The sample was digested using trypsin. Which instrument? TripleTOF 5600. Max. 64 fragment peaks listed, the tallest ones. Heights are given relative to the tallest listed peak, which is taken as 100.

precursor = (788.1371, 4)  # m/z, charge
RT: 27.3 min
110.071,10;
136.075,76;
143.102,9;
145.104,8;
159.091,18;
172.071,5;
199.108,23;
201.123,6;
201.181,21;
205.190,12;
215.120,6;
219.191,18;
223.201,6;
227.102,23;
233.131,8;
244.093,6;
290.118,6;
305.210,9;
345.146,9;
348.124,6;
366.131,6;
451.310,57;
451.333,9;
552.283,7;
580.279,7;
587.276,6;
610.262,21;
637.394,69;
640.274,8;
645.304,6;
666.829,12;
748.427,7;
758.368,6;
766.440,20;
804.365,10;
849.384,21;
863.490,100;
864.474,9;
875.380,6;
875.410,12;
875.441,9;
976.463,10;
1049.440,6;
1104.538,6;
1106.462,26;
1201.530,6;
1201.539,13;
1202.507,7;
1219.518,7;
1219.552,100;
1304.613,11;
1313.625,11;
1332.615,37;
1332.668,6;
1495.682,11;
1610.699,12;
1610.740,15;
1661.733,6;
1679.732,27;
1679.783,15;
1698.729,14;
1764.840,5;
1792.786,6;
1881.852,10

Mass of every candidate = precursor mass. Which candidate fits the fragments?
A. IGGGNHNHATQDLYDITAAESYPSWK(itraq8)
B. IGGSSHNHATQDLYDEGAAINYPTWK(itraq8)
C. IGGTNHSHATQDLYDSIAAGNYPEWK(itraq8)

Chosen: C (IGGTNHSHATQDLYDSIAAGNYPEWK(itraq8)). The matched b and y ions number 3 for A, 2 for B and 16 for C.

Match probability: 99%
Marked peaks:
- y1, 451.310
- y2, 637.394
- y3, 766.440
- y4, 863.490
- b6, 580.279
- b8, 804.365
- b9, 875.410
- b10, 976.463
- b11, 1104.538
- b12, 1219.552
- b13, 1332.615
- b13++, 666.829
- b14, 1495.682
- b15, 1610.699
- b16++, 849.384
- b18, 1881.852
- y3-H2O, 748.427
- b12-H2O, 1201.530
- b12-NH3, 1202.507
- b16-H2O, 1679.732
- a6, 552.283
- GN internal, 172.071
- PE-CO internal, 199.108
- SI internal, 201.123
- PE internal, 227.102
- QD internal, 244.093
- YDS internal, 366.131
- immonium H, 110.071
- immonium Y, 136.075
- immonium W, 159.091
- cleaved tag, 305.210